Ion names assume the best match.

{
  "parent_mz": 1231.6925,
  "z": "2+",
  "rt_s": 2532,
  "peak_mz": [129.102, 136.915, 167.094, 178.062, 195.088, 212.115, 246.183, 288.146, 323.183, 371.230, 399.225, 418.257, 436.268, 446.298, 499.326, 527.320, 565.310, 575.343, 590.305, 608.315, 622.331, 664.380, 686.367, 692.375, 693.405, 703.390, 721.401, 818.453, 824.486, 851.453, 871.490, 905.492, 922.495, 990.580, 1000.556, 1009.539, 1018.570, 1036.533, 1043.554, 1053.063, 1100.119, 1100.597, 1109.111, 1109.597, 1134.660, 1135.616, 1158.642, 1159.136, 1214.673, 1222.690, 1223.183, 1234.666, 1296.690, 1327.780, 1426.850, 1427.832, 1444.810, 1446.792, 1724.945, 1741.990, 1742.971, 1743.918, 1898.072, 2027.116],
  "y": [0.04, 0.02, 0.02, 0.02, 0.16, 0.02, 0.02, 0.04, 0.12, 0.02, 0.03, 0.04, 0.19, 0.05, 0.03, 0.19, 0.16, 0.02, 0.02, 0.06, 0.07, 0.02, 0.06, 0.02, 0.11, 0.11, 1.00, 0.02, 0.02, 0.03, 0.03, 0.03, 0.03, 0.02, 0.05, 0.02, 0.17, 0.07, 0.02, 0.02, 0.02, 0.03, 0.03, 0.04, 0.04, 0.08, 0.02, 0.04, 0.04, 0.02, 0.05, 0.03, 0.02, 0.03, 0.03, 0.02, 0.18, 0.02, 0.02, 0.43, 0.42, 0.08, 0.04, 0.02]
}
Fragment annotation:
- b7, 721.401
- y16, 1741.990
- b4, 436.268
- y13, 1444.810
- b10, 1018.570
- b5, 565.310
- b2, 195.088
- b3, 323.183
- b7-H2O, 703.390
- a7, 693.405
- y10, 1135.616
- b6, 622.331
- y9, 1036.533
- y4, 446.298
- prec-NH3^2+, 1223.183
- b10-H2O, 1000.556
- b22^2+ 13C, 1159.136
- y21^2+, 1134.660
- b4-H2O, 418.257
- y18, 1898.072
- y1-H2O, 129.102
- b13, 1327.780
- b21-NH3^2+, 1100.597
- y8, 922.495
- IEGV internal, 399.225
- y16^2+, 871.490
- y11, 1234.666
- y7, 851.453
- b21^2+, 1109.111
- b14, 1426.850
- b9, 905.492
- y19, 2027.116
- a10, 990.580
- KIE internal, 371.230
- y5, 575.343
- prec-H2O^2+, 1222.690
- b20-H2O^2+, 1043.554
- a2, 167.094
- b22^2+, 1158.642
- b8, 818.453
- y16-NH3, 1724.945
- y2, 246.183
Putative peptide: GHKIEGVPSLPLVVNAEFESLVK, probability 99%
Theoretical neutral mass: 2461.3581 Da
Cleavages seen: 18 of 22
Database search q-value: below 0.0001
Measured neutral mass: 2461.370 Da

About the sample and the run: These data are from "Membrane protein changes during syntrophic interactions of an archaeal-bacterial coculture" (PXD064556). The study's record names Nitratidesulfovibrio vulgaris str. Hildenborough and Methanococcus maripaludis S2. Sample details: treatment: monoculture; material: whole cells; medium: CCMA medium, anaerobic, 37 °C; time: stationary phase. Digestion: trypsin. The measurements used Orbitrap Exploris 480 as the mass spectrometer and HCD for fragmentation.